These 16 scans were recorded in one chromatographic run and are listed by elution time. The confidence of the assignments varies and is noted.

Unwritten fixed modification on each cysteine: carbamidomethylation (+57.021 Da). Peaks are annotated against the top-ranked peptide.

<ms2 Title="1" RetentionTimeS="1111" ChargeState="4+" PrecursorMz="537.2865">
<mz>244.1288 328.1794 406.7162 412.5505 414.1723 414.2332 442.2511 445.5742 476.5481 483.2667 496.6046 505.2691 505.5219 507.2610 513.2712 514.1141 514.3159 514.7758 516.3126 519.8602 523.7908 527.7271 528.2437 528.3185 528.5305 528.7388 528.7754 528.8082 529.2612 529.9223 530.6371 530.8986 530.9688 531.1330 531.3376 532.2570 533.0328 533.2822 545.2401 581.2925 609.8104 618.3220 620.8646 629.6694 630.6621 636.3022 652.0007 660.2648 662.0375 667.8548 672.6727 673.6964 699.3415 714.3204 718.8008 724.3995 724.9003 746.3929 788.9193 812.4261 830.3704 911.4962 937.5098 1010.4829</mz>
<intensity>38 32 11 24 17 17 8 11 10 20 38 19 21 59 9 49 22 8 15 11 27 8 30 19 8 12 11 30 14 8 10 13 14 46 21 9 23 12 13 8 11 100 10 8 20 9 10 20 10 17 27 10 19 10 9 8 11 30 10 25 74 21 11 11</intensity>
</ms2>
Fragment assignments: 414.1723 is y4 | 328.1794 is y6(2+) +IK | 1010.4829 is y9 +PEE | 618.3220 is y11(2+) +PK | 412.5505 is y11(3+) | 667.8548 is y12(2+) +V | 445.5742 is y12(3+) | 724.3995 is y13(2+) +I | 483.2667 is y13(3+) | 788.9193 is y14(2+) +E | 630.6621 is y17(3+) +NQA | 505.2691 is y18(4+) +K | 699.3415 is b7 | 812.4261 is b8 +I | 406.7162 is b8(2+) | 911.4962 is b9 +V | 746.3929 is b14(2+) | 609.8104 is y11-17(2+) | 533.0328 is p-17(4+) | 581.2925 is internal-PKPEE | 505.5219 is y18(4+) M+1 | 533.2822 is p-17(4+) M+1 | 724.9003 is y13(2+) M+1
Call: GAKNQAEIVPKPEEIKGSNH (high, 90%)
Molecular formula: C92H152N28O31
Precursor mass error: -0.4 ppm
Order not shown by the fragments: G1-A2, N4-A6, P10-K11, P12-E14, I15-K16, G17-H20

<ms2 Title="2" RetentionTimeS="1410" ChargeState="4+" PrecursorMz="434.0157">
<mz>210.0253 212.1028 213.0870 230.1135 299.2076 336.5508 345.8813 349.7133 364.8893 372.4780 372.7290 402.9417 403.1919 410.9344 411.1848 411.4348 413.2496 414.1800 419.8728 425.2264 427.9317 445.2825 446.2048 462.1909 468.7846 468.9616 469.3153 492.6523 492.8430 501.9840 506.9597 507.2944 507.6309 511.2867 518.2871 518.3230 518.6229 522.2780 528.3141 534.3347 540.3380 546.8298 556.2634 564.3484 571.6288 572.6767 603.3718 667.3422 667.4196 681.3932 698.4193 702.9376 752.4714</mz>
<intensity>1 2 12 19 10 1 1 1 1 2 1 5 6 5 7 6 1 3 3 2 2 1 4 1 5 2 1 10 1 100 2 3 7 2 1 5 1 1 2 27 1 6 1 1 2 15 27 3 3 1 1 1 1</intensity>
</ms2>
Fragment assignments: 230.1135 is y2 +PN | 528.3141 is y5 +KAV | 698.4193 is y7 +GI | 349.7133 is y7(2+) | 468.7846 is b9(2+) | 518.3230 is b10(2+) +V | 345.8813 is b10(3+) | 546.8298 is b11(2+) +G | 364.8893 is b11(3+) | 603.3718 is b12(2+) +I | 667.4196 is b13(2+) +K | 445.2825 is b13(3+) | 702.9376 is b14(2+) +A | 468.9616 is b14(3+) | 752.4714 is b15(2+) +V | 501.9840 is b15(3+) | 534.3347 is b16(3+) +P | 212.1028 is y2-18 | 213.0870 is y2-17 | 511.2867 is y5-17 | 681.3932 is y7-17 | 299.2076 is internal-GIK
Call: AKQPAQKLAVGIKAVPN (very high, 99%)
Molecular formula: C78H137N23O21
Precursor mass error: -1.3 ppm
Order not shown by the fragments: A1-A9

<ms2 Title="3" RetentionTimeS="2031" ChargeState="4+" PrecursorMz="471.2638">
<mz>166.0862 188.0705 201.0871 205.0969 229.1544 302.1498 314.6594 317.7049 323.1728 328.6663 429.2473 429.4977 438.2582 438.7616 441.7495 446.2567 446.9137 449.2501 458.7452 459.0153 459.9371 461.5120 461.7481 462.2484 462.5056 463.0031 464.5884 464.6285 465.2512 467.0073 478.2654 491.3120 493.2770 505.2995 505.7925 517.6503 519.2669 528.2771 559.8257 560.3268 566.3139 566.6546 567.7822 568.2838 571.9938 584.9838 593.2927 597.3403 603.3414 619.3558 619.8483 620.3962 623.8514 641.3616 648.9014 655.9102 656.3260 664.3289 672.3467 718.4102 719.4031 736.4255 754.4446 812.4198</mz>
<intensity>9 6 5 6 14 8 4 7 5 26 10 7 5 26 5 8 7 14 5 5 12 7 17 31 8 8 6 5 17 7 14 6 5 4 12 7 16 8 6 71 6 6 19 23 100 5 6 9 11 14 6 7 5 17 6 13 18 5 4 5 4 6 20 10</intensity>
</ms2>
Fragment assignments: 205.0969 is y1 +W | 302.1498 is y2 +P | 672.3467 is y5 +NKQ | 449.2501 is y7(2+) +PK | 505.7925 is y8(2+) +L | 619.3558 is y10(2+) +NL | 323.1728 is b5(2+) | 493.2770 is b8(2+) +NLL | 314.6594 is b5-17(2+) | 597.3403 is b10-17(2+) | 718.4102 is b12-17(2+) | 467.0073 is p-17(4+)
Call: KKCIDNLLPKNKQPW (high, 90%)
Molecular formula: C85H140N24O22S
Precursor mass error: -1.8 ppm
Order not shown by the fragments: K1-D5, N6-L7, P9-K10, N11-Q13

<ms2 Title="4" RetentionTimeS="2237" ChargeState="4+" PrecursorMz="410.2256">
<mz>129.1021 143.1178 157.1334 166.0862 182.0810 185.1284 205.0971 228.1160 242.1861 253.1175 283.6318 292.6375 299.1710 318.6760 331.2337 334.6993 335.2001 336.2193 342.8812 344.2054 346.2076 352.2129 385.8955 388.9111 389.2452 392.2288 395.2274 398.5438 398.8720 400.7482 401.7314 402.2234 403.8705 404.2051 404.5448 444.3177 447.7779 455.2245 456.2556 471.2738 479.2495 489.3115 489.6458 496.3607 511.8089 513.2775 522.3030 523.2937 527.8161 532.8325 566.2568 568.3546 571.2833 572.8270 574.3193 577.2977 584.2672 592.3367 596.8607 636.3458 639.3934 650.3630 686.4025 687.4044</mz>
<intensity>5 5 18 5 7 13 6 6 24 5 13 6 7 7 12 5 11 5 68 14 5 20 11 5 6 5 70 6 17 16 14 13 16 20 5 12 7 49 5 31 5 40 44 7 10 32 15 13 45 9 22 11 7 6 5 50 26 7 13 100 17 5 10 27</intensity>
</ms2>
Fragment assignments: 455.2245 is y4 | 228.1160 is y4(2+) | 584.2672 is y5 +E | 292.6375 is y5(2+) | 471.2738 is b8(2+) | 527.8161 is b9(2+) +L | 352.2129 is b9(3+) | 592.3367 is b10(2+) +E | 395.2274 is b10(3+) | 566.2568 is y5-18 | 283.6318 is y5-18(2+)
Call: IIKEARETLEGEHL (low, 60%); alternatively anything else (low, 40%)

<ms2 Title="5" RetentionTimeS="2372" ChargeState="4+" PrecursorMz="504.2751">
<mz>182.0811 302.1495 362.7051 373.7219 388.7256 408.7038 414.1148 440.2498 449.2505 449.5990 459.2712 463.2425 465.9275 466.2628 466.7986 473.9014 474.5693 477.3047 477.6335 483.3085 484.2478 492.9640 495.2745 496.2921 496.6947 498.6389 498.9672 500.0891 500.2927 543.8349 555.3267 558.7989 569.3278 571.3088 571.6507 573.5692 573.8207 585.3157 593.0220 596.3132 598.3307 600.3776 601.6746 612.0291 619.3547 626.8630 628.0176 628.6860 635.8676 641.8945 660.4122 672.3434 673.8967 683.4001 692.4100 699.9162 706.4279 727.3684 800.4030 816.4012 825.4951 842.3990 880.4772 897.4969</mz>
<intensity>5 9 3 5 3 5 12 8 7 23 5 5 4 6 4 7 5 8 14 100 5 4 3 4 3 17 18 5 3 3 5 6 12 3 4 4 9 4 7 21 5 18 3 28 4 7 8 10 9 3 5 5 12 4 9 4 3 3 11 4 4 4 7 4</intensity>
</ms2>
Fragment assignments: 302.1495 is y2 +PW | 672.3434 is y5 +NKQ | 897.4969 is y7 +PK | 449.2505 is y7(2+) | 619.3547 is y10(2+) +NLL | 585.3157 is y14(3+) | 628.0176 is y15(3+) +K | 558.7989 is b9(2+) | 571.3088 is b14(3+) | 880.4772 is y7-17
Call: MKKCIDNLLPKNKQPW with an M+1 precursor (high, 85%); alternatively anything else (very low, 15%)
Molecular formula: C90H149N25O23S2
Order not shown by the fragments: K3-D6, N7-L9, P10-K11, N12-Q14, P15-W16

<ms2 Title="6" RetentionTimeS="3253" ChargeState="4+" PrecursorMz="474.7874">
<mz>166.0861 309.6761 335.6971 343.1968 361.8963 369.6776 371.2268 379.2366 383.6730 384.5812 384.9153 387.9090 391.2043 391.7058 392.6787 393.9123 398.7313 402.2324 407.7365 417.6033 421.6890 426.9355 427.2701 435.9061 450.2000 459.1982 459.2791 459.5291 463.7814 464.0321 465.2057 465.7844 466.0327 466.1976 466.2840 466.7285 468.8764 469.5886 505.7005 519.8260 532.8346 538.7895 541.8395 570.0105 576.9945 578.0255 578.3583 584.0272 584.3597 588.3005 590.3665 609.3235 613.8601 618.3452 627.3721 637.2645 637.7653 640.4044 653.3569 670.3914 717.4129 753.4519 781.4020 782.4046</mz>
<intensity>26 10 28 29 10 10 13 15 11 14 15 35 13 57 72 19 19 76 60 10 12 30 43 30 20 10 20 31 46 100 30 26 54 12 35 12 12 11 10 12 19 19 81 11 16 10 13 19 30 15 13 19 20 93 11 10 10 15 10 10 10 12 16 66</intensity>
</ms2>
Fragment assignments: 618.3452 is y5 | 309.6761 is y5(2+) | 717.4129 is y6 +V | 407.7365 is y7(2+) +P | 541.8395 is b9(2+) | 590.3665 is b10(2+) +P | 393.9123 is b10(3+) | 426.9355 is b11(3+) +V | 584.0272 is b15(3+) | 398.7313 is y7-18(2+) | 532.8346 is b9-18(2+) | 371.2268 is internal-KIE | 427.2701 is b11(3+) M+1 | 584.3597 is b15(3+) M+1
Call: LPKLRYLPTPVTKIEQ (moderate, 70%); alternatively anything else (very low, 30%)

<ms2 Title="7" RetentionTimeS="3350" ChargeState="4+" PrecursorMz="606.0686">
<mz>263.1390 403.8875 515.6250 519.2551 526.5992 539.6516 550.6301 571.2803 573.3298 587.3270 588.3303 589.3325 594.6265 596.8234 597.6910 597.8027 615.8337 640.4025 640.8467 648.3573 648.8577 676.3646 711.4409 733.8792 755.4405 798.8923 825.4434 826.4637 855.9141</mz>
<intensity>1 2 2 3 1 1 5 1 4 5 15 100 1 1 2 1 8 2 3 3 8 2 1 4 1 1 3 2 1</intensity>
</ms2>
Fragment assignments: 403.8875 is y10(3+) | 640.8467 is y11(2+) +A | 676.3646 is y12(2+) +A | 733.8792 is y13(2+) +D | 855.9141 is y15(2+) +DE | 594.6265 is y16(3+) +A | 640.4025 is b6 | 711.4409 is b7 +A | 826.4637 is b8 +D | 597.8027 is b12-18(2+)
Call: KDILGLADEDAAPVHIEVGRRM(ox) (high, 90%)
Molecular formula: C103H173N31O34S
Precursor mass error: -1.2 ppm
Order not shown by the fragments: K1-L6, P13-M22

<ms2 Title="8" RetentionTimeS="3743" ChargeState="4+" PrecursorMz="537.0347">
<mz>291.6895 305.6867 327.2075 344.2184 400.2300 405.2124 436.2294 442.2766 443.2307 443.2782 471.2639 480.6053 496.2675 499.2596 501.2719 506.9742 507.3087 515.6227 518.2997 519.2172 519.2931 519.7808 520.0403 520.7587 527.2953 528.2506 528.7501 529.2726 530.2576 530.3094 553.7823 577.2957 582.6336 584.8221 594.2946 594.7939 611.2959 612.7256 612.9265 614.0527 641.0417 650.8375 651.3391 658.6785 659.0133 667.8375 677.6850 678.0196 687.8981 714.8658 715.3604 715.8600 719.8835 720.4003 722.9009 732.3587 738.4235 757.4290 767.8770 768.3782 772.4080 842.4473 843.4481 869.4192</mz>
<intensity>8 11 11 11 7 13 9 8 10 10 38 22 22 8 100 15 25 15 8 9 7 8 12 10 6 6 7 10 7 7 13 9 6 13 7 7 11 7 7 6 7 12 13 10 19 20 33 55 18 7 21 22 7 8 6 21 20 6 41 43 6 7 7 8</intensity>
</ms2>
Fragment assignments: 496.2675 is y8(2+) | 553.7823 is y9(2+) +D | 611.2959 is y10(2+) +D | 667.8375 is y11(2+) +I | 732.3587 is y12(2+) +E | 767.8770 is y13(2+) +A | 400.2300 is b3 +RKD | 305.6867 is b5(2+) +PL | 519.7808 is b9(2+) | 577.2957 is b10(2+) +D | 768.3782 is y13(2+) M+1
Call: RKDPLAEIDDGDRVREIF with an M+1 precursor (high, 90%)
Molecular formula: C92H150N28O31
Order not shown by the fragments: R1-D3, P4-L5, G11-F18

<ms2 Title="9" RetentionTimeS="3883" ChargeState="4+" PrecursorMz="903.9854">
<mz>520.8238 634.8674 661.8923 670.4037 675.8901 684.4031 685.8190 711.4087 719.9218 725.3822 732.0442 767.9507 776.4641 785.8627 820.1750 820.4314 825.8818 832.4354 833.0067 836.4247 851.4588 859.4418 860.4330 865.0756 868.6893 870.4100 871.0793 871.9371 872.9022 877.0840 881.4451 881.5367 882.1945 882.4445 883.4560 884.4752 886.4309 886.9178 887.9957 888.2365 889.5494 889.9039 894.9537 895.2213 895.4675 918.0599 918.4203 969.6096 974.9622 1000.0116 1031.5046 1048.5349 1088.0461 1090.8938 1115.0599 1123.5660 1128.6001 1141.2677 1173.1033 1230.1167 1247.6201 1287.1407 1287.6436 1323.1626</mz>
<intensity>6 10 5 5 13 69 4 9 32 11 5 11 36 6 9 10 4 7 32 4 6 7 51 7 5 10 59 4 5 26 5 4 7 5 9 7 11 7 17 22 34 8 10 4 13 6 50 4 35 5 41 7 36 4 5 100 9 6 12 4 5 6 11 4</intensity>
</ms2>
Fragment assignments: 825.8818 is y13(2+) | 889.9039 is y14(2+) +Q | 918.4203 is y15(2+) +G | 974.9622 is y16(2+) +I | 1031.5046 is y17(2+) +I | 1088.0461 is y18(2+) +I | 1123.5660 is y19(2+) +A | 1173.1033 is y20(2+) +V | 1230.1167 is y21(2+) +N | 1287.1407 is y22(2+) +N | 1090.8938 is y28(3+) | 1128.6001 is y29(3+) +I | 969.6096 is b8 | 520.8238 is b9(2+) +A | 634.8674 is b11(2+) +NN | 684.4031 is b12(2+) +V | 719.9218 is b13(2+) +A | 776.4641 is b14(2+) +I | 833.0067 is b15(2+) +I | 889.5494 is b16(2+) +I | 918.0599 is b17(2+) +G | 1115.0599 is y19-17(2+) | 675.8901 is b12-17(2+) | 711.4087 is b13-17(2+) | 767.9507 is b14-17(2+) | 1287.6436 is y22(2+) M+1
Call: TKIKEKQIANNVAIIIGQQEEM(ox)NAVRECQKL (high, 90%)
Molecular formula: C153H266N46O50S2
Precursor mass error: -0.1 ppm
Order not shown by the fragments: T1-K2, K4-I8, Q19-L31

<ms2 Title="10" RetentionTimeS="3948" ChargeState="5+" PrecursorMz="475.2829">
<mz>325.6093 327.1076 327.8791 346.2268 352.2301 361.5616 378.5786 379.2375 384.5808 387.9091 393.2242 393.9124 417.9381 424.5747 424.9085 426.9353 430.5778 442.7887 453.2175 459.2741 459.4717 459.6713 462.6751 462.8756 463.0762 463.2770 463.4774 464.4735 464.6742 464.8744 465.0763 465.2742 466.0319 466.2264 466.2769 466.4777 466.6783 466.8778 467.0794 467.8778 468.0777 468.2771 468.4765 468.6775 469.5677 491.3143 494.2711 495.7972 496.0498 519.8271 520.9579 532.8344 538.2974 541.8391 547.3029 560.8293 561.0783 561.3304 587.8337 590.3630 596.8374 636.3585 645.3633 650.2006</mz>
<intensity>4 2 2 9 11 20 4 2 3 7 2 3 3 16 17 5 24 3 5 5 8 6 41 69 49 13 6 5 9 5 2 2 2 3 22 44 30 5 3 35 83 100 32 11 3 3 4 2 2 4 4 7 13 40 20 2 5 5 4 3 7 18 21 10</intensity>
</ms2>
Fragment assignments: 393.2242 is y3 +ARF | 494.2711 is y4 +T | 547.3029 is y9(2+) | 596.8374 is y10(2+) +V | 645.3633 is y11(2+) +P | 430.5778 is y11(3+) | 442.7887 is b7(2+) | 491.3143 is b8(2+) +P | 327.8791 is b8(3+) | 541.8391 is b9(2+) +T | 361.5616 is b9(3+) | 590.3630 is b10(2+) +P | 393.9124 is b10(3+) | 426.9353 is b11(3+) +V | 538.2974 is y9-18(2+) | 587.8337 is y10-18(2+) | 636.3585 is y11-18(2+) | 532.8344 is b9-18(2+)
Call: LPKLRYLPTPVTKIEQTARF with an M+1 precursor (moderate, 70%); alternatively anything else (very low, 30%)

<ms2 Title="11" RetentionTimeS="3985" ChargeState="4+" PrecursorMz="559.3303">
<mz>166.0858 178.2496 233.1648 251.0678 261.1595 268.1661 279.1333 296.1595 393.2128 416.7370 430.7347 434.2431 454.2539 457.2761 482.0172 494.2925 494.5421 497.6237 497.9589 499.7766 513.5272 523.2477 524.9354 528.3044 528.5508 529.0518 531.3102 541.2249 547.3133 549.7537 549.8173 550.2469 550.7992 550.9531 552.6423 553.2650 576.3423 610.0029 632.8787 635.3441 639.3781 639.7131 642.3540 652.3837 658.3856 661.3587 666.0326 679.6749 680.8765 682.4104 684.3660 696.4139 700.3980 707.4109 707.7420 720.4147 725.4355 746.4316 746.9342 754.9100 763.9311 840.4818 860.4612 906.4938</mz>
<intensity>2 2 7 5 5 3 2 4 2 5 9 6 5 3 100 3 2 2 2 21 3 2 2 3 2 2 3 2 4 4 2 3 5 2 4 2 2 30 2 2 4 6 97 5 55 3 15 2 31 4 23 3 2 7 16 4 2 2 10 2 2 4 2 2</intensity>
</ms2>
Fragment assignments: 166.0858 is y1 +F | 576.3423 is y11(2+) | 632.8787 is y12(2+) +L | 497.6237 is y14(3+) +PE | 639.3781 is y18(3+) | 658.3856 is y19(3+) +G | 707.4109 is y20(3+) +F | 261.1595 is b2 +IF | 725.4355 is b7-18 | 233.1648 is a2 | 497.9589 is y14(3+) M+1 | 639.7131 is y18(3+) M+1 | 707.7420 is y20(3+) M+1
Call: IFGPSKLPELGKSLGKTVKSF with an M+1 precursor (moderate, 70%); alternatively anything else (very low, 30%)

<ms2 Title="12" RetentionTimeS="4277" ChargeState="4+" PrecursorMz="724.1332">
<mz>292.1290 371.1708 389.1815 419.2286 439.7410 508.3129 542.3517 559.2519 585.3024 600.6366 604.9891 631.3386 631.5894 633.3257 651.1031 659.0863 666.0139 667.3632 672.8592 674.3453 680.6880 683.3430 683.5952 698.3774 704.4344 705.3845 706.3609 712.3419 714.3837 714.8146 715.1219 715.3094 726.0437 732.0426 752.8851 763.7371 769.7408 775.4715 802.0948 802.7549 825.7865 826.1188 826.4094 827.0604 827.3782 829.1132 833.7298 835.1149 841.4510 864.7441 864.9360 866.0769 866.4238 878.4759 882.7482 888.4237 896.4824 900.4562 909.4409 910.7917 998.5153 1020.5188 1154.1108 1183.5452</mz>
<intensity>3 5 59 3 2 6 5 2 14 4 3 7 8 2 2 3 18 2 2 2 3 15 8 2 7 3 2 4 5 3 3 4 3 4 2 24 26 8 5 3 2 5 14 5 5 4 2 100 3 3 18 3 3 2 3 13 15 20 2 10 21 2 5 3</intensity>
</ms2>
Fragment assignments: 292.1290 is y2 +SW | 389.1815 is y3 +P | 585.3024 is y5 +PV | 896.4824 is y8 +PTL | 864.9360 is b17(2+) | 900.4562 is b18(2+) +A | 600.6366 is b18(3+) | 998.5153 is b20(2+) +PV | 666.0139 is b20(3+) | 732.0426 is b22(3+) +PT | 1154.1108 is b23(2+) +L | 769.7408 is b23(3+) | 802.0948 is b24(3+) +P | 835.1149 is b25(3+) +V | 371.1708 is y3-18 | 878.4759 is y8-18 | 508.3129 is internal-PVPTL
Call: WAERKSEAEAAAASKAAAPVPTLPVPSW with an M+2 precursor (high, 90%)
Molecular formula: C131H203N35O39
Order not shown by the fragments: W1-A17, P19-V20, P21-T22, S27-W28

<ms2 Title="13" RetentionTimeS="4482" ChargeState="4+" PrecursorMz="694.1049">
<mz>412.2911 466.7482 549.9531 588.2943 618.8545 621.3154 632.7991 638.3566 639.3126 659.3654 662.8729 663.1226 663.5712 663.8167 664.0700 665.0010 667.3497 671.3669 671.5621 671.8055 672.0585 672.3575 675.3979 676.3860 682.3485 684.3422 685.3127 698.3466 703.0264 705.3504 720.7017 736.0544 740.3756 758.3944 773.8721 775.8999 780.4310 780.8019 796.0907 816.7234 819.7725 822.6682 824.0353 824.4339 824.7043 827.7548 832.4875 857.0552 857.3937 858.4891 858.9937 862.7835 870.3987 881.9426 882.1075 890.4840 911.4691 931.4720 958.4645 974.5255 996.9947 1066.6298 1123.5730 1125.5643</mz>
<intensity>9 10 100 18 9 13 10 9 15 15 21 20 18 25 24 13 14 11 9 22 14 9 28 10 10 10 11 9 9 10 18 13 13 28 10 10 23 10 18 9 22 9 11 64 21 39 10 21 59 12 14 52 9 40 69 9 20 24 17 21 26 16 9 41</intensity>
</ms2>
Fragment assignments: 659.3654 is y5 | 740.3756 is y12(2+) | 775.8999 is y13(2+) +A | 824.4339 is y14(2+) +P | 549.9531 is y14(3+) | 881.9426 is y15(2+) +D | 588.2943 is y15(3+) | 931.4720 is y16(2+) +V | 621.3154 is y16(3+) | 996.9947 is y17(2+) +M | 665.0010 is y17(3+) | 827.7548 is y21(3+) | 882.1075 is y22(3+) +Y | 667.3497 is b5 | 780.4310 is b6 +I | 911.4691 is b7 +M | 1125.5643 is b9 +VD | 705.3504 is b18(3+)
Call: KYFEVIMVDPAHNAIRNDARINW with an M+1 precursor (high, 90%)
Molecular formula: C125H190N36O34S
Order not shown by the fragments: F3-V5, H12-D18, A19-W23

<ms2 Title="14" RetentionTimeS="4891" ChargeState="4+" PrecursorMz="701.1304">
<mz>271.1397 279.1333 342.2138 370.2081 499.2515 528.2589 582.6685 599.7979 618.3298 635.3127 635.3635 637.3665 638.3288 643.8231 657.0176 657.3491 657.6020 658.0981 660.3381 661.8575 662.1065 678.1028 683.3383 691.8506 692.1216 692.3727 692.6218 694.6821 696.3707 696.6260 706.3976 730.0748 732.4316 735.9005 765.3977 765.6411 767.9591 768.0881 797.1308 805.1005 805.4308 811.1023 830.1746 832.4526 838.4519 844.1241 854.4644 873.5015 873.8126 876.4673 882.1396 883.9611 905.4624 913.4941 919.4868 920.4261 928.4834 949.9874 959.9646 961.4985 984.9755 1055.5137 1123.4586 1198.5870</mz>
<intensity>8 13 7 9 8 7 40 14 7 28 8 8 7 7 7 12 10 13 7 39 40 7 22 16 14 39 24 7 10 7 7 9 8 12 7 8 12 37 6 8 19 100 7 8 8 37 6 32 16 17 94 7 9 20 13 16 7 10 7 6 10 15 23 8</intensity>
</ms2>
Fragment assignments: 854.4644 is y7 | 732.4316 is y12(2+) | 873.5015 is y15(2+) +PNA | 582.6685 is y15(3+) | 706.3976 is y18(3+) +KEN | 730.0748 is y19(3+) +A | 768.0881 is y20(3+) +N | 811.1023 is y21(3+) +E | 844.1241 is y22(3+) +V | 882.1396 is y23(3+) +N | 661.8575 is y23(4+) | 271.1397 is b3 +GVN | 370.2081 is b4 +V | 499.2515 is b5 +E | 1055.5137 is b10 | 528.2589 is b10(2+) | 873.8126 is b24(3+) | 342.2138 is a4 | 696.3707 is p-18(4+) | 696.6260 is p-17(4+) | 637.3665 is internal-PNALLQ | 662.1065 is y23(4+) M+1
Call: GVNVENAKENPNALLQRVTKTLTQY with an M+1 precursor (high, 90%)
Molecular formula: C121H202N36O40
Order not shown by the fragments: G1-V2, K8-N10, P11-A13, L14-V18, T19-Q24

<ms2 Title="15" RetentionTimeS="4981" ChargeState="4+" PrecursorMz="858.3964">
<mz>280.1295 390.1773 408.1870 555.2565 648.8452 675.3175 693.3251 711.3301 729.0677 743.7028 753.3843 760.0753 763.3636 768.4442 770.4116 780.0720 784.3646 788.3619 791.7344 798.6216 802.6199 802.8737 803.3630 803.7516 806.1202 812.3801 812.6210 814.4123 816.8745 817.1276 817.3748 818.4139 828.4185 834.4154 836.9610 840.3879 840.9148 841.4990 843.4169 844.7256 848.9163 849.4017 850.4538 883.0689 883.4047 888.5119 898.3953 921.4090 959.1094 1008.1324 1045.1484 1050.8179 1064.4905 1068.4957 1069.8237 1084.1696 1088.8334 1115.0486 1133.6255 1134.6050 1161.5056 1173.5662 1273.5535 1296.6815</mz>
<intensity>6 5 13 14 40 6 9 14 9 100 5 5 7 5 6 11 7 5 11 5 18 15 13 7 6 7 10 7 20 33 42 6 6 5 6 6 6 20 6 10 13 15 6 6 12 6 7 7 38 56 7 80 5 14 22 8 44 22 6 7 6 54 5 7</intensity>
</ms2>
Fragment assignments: 280.1295 is y3 +GGF | 408.1870 is y4 +Q | 555.2565 is y5 +F | 898.3953 is y8 +DDL | 814.4123 is b8 | 844.7256 is b23(3+) | 883.0689 is b24(3+) +D | 921.4090 is b25(3+) +D | 959.1094 is b26(3+) +L | 1008.1324 is b27(3+) +F | 1050.8179 is b28(3+) +Q | 1069.8237 is b29(3+) +G | 1088.8334 is b30(3+) +G | 390.1773 is y4-18 | 883.4047 is b24(3+) M+1
Call: RSIDAGVDASDDQQDITRGREM(ox)VDDLFQGGF with an M+1 precursor (high, 90%)
Molecular formula: C141H221N43O55S
Order not shown by the fragments: R1-D8, A9-V23

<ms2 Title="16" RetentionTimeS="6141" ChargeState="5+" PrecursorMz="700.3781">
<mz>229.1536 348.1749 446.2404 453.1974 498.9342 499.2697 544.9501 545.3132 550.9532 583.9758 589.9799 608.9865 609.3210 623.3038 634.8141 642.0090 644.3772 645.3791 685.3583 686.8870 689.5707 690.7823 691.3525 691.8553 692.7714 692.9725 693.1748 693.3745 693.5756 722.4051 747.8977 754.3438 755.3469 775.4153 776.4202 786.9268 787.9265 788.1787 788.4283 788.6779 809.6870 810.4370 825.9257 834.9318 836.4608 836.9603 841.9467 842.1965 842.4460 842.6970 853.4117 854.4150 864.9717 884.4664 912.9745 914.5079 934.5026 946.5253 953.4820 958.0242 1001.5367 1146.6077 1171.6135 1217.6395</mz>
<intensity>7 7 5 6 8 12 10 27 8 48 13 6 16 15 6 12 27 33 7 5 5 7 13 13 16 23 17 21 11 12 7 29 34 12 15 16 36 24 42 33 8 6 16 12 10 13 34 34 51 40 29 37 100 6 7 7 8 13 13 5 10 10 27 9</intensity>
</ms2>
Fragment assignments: 348.1749 is y3 +SEL | 686.8870 is y12(2+) | 722.4051 is y13(2+) +A | 786.9268 is y14(2+) +E | 836.4608 is y15(2+) +V | 864.9717 is y16(2+) +G | 914.5079 is y17(2+) +V | 958.0242 is y18(2+) +S | 1001.5367 is y19(2+) +S | 634.8141 is b13(2+) | 691.3525 is b14(2+) +I | 747.8977 is b15(2+) +L | 498.9342 is b15(3+) | 834.9318 is b17(2+) +SS | 884.4664 is b18(2+) +V | 589.9799 is b18(3+) | 912.9745 is b19(2+) +G | 608.9865 is b19(3+) | 642.0090 is b20(3+) +V | 825.9257 is b17-18(2+) | 499.2697 is b15(3+) M+1 | 609.3210 is b19(3+) M+1 | 691.8553 is b14(2+) M+1 | 836.9603 is y15(2+) M+1
Call: GGKANPTADDVNKILSSVGVEAEAEKVNKLISEL with an M+2 precursor (high, 90%)
Molecular formula: C150H255N41O54
Order not shown by the fragments: G1-K13, E23-I31, S32-L34

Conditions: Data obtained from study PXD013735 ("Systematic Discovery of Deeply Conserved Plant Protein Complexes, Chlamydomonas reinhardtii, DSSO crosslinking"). The sample is from Chlamydomonas reinhardtii. Sample details: run type: fraction series; strain: UTEX 90; material: whole-cell native extract; treatment: DSSO crosslinking (0.5 mM, 1 hour); extract: size exclusion chromatography fraction of native extract; fraction: SEC fraction 6. Proteolysis: chymotrypsin. How were the spectra acquired? On Orbitrap Fusion Lumos, using CID.